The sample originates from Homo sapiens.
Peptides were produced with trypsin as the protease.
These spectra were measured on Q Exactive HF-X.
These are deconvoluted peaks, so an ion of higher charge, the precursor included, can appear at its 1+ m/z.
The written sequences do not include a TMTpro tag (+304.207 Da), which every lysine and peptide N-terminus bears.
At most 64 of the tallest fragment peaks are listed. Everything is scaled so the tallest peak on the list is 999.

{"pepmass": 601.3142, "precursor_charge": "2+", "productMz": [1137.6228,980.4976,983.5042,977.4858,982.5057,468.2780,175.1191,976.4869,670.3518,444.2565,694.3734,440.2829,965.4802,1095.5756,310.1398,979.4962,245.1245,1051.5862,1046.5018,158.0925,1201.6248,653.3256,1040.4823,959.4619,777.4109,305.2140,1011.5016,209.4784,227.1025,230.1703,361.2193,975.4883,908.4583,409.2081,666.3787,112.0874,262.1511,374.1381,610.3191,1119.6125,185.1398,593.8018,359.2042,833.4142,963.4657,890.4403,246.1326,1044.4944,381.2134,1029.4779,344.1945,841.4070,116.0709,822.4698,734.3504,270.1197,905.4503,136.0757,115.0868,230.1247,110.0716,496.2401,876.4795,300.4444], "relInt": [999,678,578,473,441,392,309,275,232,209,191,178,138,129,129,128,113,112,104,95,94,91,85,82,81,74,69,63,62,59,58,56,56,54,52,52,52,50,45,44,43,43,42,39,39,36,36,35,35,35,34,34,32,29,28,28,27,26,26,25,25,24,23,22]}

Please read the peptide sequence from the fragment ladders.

The precursor appears at m/z 601.3142 with charge 2+; its neutral mass is 1200.614 Da.

The y ions, taken from the C-terminus, build up from water plus a proton (19.018):
y1 175.1191: +156.1013 = R
y2 262.1511: +87.0320 = S
y3 361.2193: +99.0682 = V
y ion 734.3504: +373.1311 = a gap, left open
Taking the last y ion from MH+ leaves 467.27 = Y with the terminal +304.21

b ladder, read from the N-terminal end, beginning with a proton (1.007):
b1 468.2780: +467.2707 = Y with the terminal +304.21
b3 694.3734: +226.0954 = tentatively E + P, order unknown
b4 841.4070: +147.0336 = M(+15.99)
From the final b ion to the full peptide (MH+, water subtracted): 342.20 = a gap, left open

Combined: Y[226.0954]M[Oxidation]VSR. These steps give only the mass of each gap.

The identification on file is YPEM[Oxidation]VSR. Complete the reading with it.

226.0954 = PE (calculated 226.095)
The peptide's calculated mass is 1200.613 Da.

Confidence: 98%
Fragment ions:
175.1191 → y1
262.1511 → y2
361.2193 → y3
734.3504 → y6
468.2780 → b1
694.3734 → b3
841.4070 → b4
158.0925 → y1-17
245.1245 → y2-17
344.1945 → y3-17
444.2565 → y4-64
670.3518 → y6-64
777.4109 → b4-64
876.4795 → b5-64
440.2829 → a1
666.3787 → a3
1201.6248 → p
112.0874 → Imm-R-17
136.0757 → Imm-Y
305.2140 → intact tag